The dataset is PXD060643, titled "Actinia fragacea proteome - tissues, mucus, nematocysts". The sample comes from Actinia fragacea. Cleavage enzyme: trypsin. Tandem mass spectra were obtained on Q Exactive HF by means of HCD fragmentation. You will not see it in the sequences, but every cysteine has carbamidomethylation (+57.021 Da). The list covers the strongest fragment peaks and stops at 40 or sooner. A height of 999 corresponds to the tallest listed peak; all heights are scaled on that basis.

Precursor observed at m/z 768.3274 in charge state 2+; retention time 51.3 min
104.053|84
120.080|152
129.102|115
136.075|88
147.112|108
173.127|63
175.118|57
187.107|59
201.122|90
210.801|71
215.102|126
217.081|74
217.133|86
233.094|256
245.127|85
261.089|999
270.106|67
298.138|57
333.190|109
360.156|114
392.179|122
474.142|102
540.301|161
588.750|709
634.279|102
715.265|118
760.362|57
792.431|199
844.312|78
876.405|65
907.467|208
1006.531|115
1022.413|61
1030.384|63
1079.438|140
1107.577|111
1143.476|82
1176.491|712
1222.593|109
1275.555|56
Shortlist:
#1 MEVPGDCLGDEWK, probability 99%
Chemical formula: C65H98N16O23S2
Backbone bonds with an ion: 7 of 12
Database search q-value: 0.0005
Explained peaks: immonium M 104.053; y1-H2O 129.102; y1 147.112; a2 233.094; b2 261.089; internal-PGD 270.106; y2 333.190; b3 360.156; y10^2 588.750; y5 634.279; y8 1022.413; y9 1079.438; y10 1176.491; y11 1275.555